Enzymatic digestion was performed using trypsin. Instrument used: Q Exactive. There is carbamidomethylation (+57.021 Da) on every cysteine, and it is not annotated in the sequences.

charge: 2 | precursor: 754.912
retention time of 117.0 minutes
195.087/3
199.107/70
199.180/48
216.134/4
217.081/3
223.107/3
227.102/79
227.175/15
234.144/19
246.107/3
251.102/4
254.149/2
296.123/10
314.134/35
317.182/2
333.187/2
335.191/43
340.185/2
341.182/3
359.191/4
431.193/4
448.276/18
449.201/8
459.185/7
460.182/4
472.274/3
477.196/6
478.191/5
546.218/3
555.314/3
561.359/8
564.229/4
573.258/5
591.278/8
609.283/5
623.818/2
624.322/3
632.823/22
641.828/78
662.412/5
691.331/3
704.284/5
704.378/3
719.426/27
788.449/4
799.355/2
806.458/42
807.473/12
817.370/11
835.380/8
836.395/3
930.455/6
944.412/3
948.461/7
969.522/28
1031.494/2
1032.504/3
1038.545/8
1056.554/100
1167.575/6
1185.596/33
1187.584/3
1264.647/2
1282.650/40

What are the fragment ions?
234.144 [y2 +SK]; 335.191 [y3 +T]; 448.276 [y4 +I]; 561.359 [y5 +L]; 662.412 [y6 +T]; 719.426 [y7 +G]; 806.458 [y8 +S]; 969.522 [y9 +Y]; 1056.554 [y10 +S]; 1185.596 [y11 +E]; 1282.650 [y12 +P]; 641.828 [y12++]; 227.175 [b2 +LL]; 948.461 [b9]; 216.134 [y2-H2O]; 317.182 [y3-H2O]; 788.449 [y8-H2O]; 1038.545 [y10-H2O]; 1167.575 [y11-H2O]; 1264.647 [y12-H2O]; 632.823 [y12-H2O++]; 930.455 [b9-H2O]; 199.180 [a2]; 199.107 [int. PE-CO]; 217.081 [int. ES]; 223.107 [int. SY-CO]; 227.102 [int. PE]; 246.107 [int. SGT]; 251.102 [int. SY]; 296.123 [int. PES-H2O]; 314.134 [int. PES]; 340.185 [int. LPE]; 359.191 [int. SGTL]; 477.196 [int. PESY]; 564.229 [int. PESYS]

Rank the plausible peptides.
LLPESYSGTLITSK
Match probability: 0.99
Could also be: nothing close